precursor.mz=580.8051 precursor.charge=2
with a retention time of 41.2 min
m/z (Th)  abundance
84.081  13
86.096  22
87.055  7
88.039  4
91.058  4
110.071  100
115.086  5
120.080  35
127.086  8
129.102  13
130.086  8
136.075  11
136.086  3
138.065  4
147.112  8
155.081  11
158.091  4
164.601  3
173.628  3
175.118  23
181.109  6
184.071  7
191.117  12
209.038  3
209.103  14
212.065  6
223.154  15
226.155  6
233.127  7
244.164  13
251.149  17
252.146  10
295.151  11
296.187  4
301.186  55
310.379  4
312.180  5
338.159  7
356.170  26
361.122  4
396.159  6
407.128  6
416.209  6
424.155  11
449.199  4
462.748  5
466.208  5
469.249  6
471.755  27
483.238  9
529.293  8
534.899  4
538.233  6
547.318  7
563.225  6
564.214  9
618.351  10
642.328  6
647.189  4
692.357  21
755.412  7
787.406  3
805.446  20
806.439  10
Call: FAHLYLDGPK
ID confidence: high, 99%
PTMs: none | Formula: C56H81N13O14 | Calculated monoisotopic mass: 1159.6026 Da | Mass error: -6.0 ppm | Intensity explained: 69% | Bonds covered: 8 of 9 | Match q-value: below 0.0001 | From protein: Valine--tRNA ligase (valS, A0A0K2GDE5) | Residues: 616-625 | Order taken from the database: F1-A2
Interpreted peaks: 84.081 = immonium K-NH3, 86.096 = immonium L/I, 88.039 = immonium D, 110.071 = immonium H, 120.080 = immonium F, 127.086 = int GP-CO, 129.102 = y1-H2O, 130.086 = y1-NH3, 136.075 = immonium Y, 147.112 = y1, 155.081 = int GP, 181.109 = int AH-CO, 191.117 = a2, 209.103 = int AH, 223.154 = int HL-CO, 226.155 = y2-H2O, 244.164 = y2, 251.149 = int HL, 301.186 = y3, 338.159 = b3-H2O, 356.170 = b3, 416.209 = y4, 449.199 = int YLDG, 462.748 = y8-H2O++, 469.249 = b4, 471.755 = y8++, 529.293 = y5, 692.357 = y6, 805.446 = y7

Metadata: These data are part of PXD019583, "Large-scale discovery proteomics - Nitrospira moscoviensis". Taxon: Nitrospira moscoviensis. Conditions of this sample: run type: fraction series; strain: M-1; genome: NZ_CP011801.1; material: cells; medium: NOB mineral salts medium with nitrite; setting: membrane bioreactor, steady state; extract: soluble protein fraction, high pH reversed-phase fractionated; fraction: high pH fraction 6. For digestion, trypsin was used. Recorded on Q Exactive.